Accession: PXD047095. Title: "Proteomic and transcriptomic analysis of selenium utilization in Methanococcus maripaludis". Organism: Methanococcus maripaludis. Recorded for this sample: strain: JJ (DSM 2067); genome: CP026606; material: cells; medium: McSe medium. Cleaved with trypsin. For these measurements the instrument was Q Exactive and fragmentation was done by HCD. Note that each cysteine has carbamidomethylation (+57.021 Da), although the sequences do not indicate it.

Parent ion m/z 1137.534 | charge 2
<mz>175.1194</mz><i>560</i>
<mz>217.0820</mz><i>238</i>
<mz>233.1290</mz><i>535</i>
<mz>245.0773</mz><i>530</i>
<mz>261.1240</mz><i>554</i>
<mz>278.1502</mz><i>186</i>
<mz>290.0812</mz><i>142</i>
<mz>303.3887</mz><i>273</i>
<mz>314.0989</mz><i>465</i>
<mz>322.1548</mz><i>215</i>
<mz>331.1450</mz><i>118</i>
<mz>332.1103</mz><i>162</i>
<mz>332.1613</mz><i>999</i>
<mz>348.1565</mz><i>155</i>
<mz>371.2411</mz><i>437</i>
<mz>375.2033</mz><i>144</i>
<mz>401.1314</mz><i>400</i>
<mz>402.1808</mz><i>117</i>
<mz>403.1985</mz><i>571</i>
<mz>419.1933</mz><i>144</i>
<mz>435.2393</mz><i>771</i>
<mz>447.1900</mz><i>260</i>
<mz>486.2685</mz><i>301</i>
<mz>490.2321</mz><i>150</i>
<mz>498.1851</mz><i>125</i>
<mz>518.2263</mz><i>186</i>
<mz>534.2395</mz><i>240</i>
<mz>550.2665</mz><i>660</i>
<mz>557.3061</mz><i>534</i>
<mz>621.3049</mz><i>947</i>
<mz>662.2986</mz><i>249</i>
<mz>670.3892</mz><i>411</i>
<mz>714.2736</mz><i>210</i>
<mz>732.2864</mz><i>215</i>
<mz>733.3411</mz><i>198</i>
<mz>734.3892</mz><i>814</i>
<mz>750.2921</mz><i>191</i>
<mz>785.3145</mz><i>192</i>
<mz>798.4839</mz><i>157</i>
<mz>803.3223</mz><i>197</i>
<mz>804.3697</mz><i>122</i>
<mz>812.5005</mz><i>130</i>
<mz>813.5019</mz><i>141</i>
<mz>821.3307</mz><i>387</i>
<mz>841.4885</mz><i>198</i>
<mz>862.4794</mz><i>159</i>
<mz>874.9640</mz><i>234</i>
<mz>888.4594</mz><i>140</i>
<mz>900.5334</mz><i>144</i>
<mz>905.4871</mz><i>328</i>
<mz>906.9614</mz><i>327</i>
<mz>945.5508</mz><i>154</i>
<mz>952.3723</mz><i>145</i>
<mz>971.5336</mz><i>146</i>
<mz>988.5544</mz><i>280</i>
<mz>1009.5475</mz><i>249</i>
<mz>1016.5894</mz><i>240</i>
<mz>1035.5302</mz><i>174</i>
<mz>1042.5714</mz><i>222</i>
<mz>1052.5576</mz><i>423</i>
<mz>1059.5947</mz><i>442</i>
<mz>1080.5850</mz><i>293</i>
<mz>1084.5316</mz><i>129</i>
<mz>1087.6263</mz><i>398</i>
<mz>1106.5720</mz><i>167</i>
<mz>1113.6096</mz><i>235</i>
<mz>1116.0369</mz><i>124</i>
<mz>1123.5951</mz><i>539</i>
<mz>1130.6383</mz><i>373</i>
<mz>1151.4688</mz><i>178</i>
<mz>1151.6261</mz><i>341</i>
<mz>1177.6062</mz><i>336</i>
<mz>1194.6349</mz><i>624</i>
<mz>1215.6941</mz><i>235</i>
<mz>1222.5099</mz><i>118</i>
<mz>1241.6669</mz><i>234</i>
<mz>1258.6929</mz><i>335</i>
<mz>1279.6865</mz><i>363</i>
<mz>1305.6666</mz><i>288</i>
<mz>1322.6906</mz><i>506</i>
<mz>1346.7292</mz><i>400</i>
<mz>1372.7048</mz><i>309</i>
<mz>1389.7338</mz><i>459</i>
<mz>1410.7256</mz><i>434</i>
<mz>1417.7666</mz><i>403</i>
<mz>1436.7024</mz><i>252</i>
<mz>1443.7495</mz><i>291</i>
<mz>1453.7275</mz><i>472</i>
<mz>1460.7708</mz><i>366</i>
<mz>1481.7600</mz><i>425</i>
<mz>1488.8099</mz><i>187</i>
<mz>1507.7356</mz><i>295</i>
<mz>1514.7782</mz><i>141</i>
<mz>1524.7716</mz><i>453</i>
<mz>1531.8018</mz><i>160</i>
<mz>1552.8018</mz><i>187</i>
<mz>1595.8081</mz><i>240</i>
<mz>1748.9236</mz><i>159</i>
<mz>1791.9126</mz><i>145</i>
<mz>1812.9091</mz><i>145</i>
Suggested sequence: DESSPYAAMQAAFK(carb)IADLM(ox)R, probability 0.90
Modifications: carbamylation on K14 and oxidation on M19 | Monoisotopic mass: 2273.0457 Da | Share of listed intensity explained: 68% | Bond coverage: 16 of 19 | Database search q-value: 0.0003 | From protein: Small ribosomal subunit protein uS11 (rps11, Q6LXM9) | Residues: 44-63 | Species: Methanococcus maripaludis | Observed mass: 2273.053 Da | Stretches of unproven order: D1-E2, S4-Y6
Peak annotations: 175.1194 [y1], 322.1548 [y2], 435.2393 [y3], 550.2665 [y4], 621.3049 [y5], 734.3892 [y6], 905.4871 [y7], 1052.5576 [y8], 1123.5951 [y9], 1194.6349 [y10], 1322.6906 [y11], 1453.7275 [y12], 1524.7716 [y13], 1595.8081 [y14], 245.0773 [b2], 332.1103 [b3], 750.2921 [b7], 821.3307 [b8], 952.3723 [b9], 1151.4688 [b11], 1222.5099 [b12], 371.2411 [y3-CH4SO], 486.2685 [y4-CH4SO], 557.3061 [y5-CH4SO], 670.3892 [y6-CH4SO], 841.4885 [y7-CH4SO], 888.4594 [y7-NH3], 988.5544 [y8-CH4SO], 1035.5302 [y8-NH3], 1059.5947 [y9-CH4SO], 1106.5720 [y9-NH3], 1130.6383 [y10-CH4SO], 1177.6062 [y10-NH3], 1258.6929 [y11-CH4SO], 1305.6666 [y11-NH3], 1389.7338 [y12-CH4SO], 1436.7024 [y12-NH3], 1460.7708 [y13-CH4SO], 1507.7356 [y13-NH3], 1531.8018 [y14-CH4SO], 314.0989 [b3-H2O], 401.1314 [b4-H2O], 498.1851 [b5-H2O], 732.2864 [b7-H2O], 803.3223 [b8-H2O], 217.0820 [a2], 233.1290 [int PY-CO], 261.1240 [int PY], 331.1450 [int AMQ], 332.1613 [int PYA], 348.1565 [int SPY], 402.1808 [int AAMQ], 403.1985 [int PYAA], 419.1933 [int SPYA], 447.1900 [int ADLM(ox)], 534.2395 [int PYAAM], 662.2986 [int PYAAMQ]